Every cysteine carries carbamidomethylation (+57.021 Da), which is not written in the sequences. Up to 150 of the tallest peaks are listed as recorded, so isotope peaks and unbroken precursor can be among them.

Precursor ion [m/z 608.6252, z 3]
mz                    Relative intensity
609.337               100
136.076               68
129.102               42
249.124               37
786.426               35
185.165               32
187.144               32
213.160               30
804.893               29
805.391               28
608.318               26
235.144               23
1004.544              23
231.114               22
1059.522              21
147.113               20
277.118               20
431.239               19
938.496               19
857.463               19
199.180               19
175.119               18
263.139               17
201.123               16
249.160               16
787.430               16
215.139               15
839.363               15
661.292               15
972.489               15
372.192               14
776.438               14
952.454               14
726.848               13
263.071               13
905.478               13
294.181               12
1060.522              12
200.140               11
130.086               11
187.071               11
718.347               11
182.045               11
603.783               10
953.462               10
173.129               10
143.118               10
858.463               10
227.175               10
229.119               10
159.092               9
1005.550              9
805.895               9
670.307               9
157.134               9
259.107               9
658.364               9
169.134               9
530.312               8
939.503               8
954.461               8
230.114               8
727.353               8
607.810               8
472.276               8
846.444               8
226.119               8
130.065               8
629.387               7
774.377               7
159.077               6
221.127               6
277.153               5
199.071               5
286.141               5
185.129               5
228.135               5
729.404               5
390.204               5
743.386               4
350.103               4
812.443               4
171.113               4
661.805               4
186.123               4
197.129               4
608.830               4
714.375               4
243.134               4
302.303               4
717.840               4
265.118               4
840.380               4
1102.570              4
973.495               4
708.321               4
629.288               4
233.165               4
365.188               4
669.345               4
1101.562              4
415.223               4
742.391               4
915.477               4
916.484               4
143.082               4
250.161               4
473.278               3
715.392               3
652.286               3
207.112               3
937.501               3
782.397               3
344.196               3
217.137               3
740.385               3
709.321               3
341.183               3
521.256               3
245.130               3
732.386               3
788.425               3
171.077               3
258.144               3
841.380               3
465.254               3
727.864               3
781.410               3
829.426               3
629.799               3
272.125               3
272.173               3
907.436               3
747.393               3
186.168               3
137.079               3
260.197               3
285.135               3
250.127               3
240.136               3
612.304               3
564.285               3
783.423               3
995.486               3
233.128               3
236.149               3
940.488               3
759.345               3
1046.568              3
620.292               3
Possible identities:
  EFLLDM[+15.9949]SDAGAQVHFK (confidence 99%)
Modified residues: oxidation on M6
Theoretical neutral mass: 1822.8560 Da
Precursor mass error: -1.2 ppm
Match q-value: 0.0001
Precursor neutral mass: 1822.854 Da
Order not shown by the fragments: E1-F2
Peaks accounted for: y1-H2O = 129.102 | y1-NH3 = 130.086 | y1 = 147.113 | a2 = 249.124 | a2 isotope = 250.127 | b2-H2O = 259.107 | b2 = 277.118 | y2-NH3 = 277.153 | y2 = 294.181 | internal DM[+15.9949]S = 350.103 | b3-H2O = 372.192 | b3 = 390.204 | y3 = 431.239 | y10-H2O++ = 521.256 | y4 = 530.312 | y11++ = 603.783 | y12-H2O++ = 652.286 | y5 = 658.364 | y12++ = 661.292 | y13++ = 717.840 | y6 = 729.404 | y14++ = 774.377 | y7 = 786.426 | y7 isotope = 787.430 | y8 = 857.463 | y8 isotope = 858.463 | y9 = 972.489 | y9 isotope = 973.495 | y10 = 1059.522 | y10 isotope = 1060.522

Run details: Proteins were digested with trypsin.